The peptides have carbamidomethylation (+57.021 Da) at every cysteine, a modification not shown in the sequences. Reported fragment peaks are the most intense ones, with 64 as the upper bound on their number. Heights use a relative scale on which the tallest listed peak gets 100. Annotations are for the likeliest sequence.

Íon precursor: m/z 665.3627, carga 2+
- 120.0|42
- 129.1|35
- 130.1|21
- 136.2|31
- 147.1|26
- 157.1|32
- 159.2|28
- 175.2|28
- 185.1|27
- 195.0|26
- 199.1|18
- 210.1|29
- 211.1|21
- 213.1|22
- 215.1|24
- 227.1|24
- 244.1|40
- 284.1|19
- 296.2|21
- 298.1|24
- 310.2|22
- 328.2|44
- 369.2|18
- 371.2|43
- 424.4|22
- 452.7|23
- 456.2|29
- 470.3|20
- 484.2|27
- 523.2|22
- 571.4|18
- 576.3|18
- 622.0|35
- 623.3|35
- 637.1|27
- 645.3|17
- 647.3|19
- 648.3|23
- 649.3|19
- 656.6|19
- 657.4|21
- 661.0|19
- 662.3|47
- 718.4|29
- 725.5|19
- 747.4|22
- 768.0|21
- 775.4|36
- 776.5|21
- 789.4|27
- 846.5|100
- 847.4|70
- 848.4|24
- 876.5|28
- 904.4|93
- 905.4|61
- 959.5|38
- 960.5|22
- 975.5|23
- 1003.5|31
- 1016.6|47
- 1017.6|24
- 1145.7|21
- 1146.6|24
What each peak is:
y1: 175.2
y4: 470.3
y5: 571.4
y6: 718.4
y7: 789.4
y8: 846.5
y9: 959.5
y10: 1016.6
y11: 1145.7
y12^2+: 622.0
b2: 185.1
b4: 371.2
b5: 484.2
b3-18: 296.2
b6-18: 523.2
a2: 157.1
a5: 456.2
precursor-18^2+: 656.6
immonium F: 120.0
y8 isotope: 847.4
y9 isotope: 960.5
y10 isotope: 1017.6
Potential peptides:
- SPQ(+0.98)GLGAFTPVVR	0.99
Formula: C60H96N16O18; Calculated mass: 1328.7089 Da; Precursor mass error: +1.5 ppm; Share of listed intensity explained: 39%; Bonds covered: 10 of 12; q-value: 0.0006; Order not shown by the fragments: P10-V12

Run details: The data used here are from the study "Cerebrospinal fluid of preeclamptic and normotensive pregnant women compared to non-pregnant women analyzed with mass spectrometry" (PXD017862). The sample derives from Homo sapiens. The digestion used trypsin. Mass spectrometer Orbitrap Fusion Lumos, fragmentation HCD. MS2 resolution: low (0.5 m/z tolerance).